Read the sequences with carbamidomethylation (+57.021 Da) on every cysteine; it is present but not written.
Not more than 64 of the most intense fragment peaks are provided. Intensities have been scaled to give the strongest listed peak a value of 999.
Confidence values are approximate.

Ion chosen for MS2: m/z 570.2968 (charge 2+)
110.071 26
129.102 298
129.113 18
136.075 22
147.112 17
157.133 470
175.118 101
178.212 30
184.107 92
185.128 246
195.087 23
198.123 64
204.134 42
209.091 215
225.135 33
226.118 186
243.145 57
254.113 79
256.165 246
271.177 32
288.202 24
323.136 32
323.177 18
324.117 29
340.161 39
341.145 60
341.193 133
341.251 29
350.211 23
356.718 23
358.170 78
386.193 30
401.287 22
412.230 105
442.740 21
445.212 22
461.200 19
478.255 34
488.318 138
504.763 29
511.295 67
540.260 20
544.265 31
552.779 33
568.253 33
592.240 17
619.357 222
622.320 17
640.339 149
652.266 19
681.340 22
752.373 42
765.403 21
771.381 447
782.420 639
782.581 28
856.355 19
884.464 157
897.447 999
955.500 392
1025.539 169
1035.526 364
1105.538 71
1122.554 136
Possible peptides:
  NKDYMSIIR, high
Chemical formula: C49H82N14O15S
Calculated monoisotopic mass: 1138.5805 Da
Mass error: -1.3 ppm
Explained intensity: 39%
Bond coverage: 8 of 8
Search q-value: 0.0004
Identified fragments:
110.071 26 ?
129.102 298 ?
129.113 18 immonium R
136.075 22 immonium Y
147.112 17 ?
157.133 470 ?
175.118 101 y1
178.212 30 ?
184.107 92 ?
185.128 246 ?
195.087 23 ?
198.123 64 ?
204.134 42 ?
209.091 215 ?
225.135 33 b2-H2O
226.118 186 b2-NH3
243.145 57 b2
254.113 79 ?
256.165 246 ?
271.177 32 y2-NH3
288.202 24 y2
323.136 32 ?
323.177 18 ?
324.117 29 ?
340.161 39 b3-H2O
341.145 60 b3-NH3
341.193 133 ?
341.251 29 ?
350.211 23 ?
356.718 23 ?
358.170 78 b3
386.193 30 ?
401.287 22 y3
412.230 105 ?
442.740 21 ?
445.212 22 ?
461.200 19 ?
478.255 34 ?
488.318 138 y4
504.763 29 y8-NH3++
511.295 67 ?
540.260 20 ?
544.265 31 ?
552.779 33 ?
568.253 33 ?
592.240 17 ?
619.357 222 y5
622.320 17 ?
640.339 149 ?
652.266 19 ?
681.340 22 ?
752.373 42 ?
765.403 21 ?
771.381 447 ?
782.420 639 y6
782.581 28 ?
856.355 19 ?
884.464 157 ?
897.447 999 y7
955.500 392 ?
1025.539 169 y8
1035.526 364 ?
1105.538 71 ?
1122.554 136 ?

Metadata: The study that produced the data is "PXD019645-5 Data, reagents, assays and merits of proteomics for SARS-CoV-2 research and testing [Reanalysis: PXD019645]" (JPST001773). The sample was digested using trypsin. Data acquired on Orbitrap Fusion Lumos.